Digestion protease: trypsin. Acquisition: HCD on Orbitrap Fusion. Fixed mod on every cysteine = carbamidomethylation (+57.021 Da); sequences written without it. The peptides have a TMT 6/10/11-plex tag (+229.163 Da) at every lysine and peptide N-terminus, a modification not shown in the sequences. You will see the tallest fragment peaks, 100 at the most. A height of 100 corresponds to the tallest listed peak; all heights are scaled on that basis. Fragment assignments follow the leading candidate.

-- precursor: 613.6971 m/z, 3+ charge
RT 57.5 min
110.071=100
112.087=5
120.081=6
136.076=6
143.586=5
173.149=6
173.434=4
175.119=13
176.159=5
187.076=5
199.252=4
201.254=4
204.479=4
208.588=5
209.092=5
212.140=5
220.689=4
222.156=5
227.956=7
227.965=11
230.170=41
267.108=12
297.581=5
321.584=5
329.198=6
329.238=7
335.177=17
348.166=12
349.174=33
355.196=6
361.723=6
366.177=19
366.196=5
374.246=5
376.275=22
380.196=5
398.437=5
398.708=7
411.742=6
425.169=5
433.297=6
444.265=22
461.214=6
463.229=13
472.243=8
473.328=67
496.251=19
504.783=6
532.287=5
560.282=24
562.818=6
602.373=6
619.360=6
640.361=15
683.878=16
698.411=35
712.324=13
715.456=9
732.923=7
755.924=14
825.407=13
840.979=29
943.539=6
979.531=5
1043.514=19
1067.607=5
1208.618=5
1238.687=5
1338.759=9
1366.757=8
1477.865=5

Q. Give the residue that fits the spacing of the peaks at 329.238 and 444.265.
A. Gap of 115.027 observed, consistent with residue mass 115.027 for asparagine (N) with deamidation.

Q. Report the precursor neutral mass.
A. The m/z less the proton mass (1.00728), all multiplied by 3, is 1838.069 Da.

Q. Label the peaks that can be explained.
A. y(1) 376.28, y(2) 473.33, y(3) 602.37, y(4) 715.46, y(10)^2 698.41, y(11)^2 755.92, b(1) 329.24, b(2) 444.27, b(4)^2 329.20, b(8)^2 562.82, b(9)^2 619.36, b(10) 1366.76, b(10)^2 683.88, b(4)-17 640.36, b(7)-17 979.53, a(10) 1338.76, immonium R-17 112.09, tag ion 230.17

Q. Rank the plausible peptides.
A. VN[Deamidated]GRPLEQIEPK
Est. probability: 0.99
Other contenders: -